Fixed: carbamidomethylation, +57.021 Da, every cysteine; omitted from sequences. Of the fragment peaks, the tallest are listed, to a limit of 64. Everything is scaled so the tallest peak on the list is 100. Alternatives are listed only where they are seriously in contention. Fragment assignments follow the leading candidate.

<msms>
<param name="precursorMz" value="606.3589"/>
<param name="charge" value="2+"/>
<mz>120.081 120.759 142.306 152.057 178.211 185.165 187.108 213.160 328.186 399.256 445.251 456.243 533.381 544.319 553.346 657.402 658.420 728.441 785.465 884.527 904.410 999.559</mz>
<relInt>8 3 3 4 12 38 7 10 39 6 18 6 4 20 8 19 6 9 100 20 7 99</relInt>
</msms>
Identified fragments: 445.251 = y(5)+, 544.319 = y(6)+, 657.402 = y(7)+, 728.441 = y(8)+, 785.465 = y(9)+, 884.527 = y(10)+, 999.559 = y(11)+, 213.160 = b(2)+, 328.186 = b(3)+, 185.165 = a(2)+
Possible sequences:
1. LVDVGALVAAGAR (99%)
Elemental formula: C53H94N16O16; Monoisotopic mass: 1210.7034 Da; Precursor error: -0.1 ppm; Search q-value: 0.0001; Protein match: Cell division cycle and apoptosis regulator protein 1-like (LOC113500549, A0A7E5W9M1); Protein's organism: Trichoplusia ni; Measured neutral mass: 1210.703 Da; Order not shown by the fragments: L1-V2, A9-R13

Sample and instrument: Species listed for the study: Spodoptera frugiperda and Trichoplusia ni. Sample details: strain: High Five; material: cells; extract: tryptic peptides, high pH reversed-phase prefractionated; method: MaxQuant Andromeda peak list, HCD FTMS. Proteolytic enzyme: trypsin. Fragment m/z values are singly charged equivalents where a charge could be assigned, and as recorded otherwise.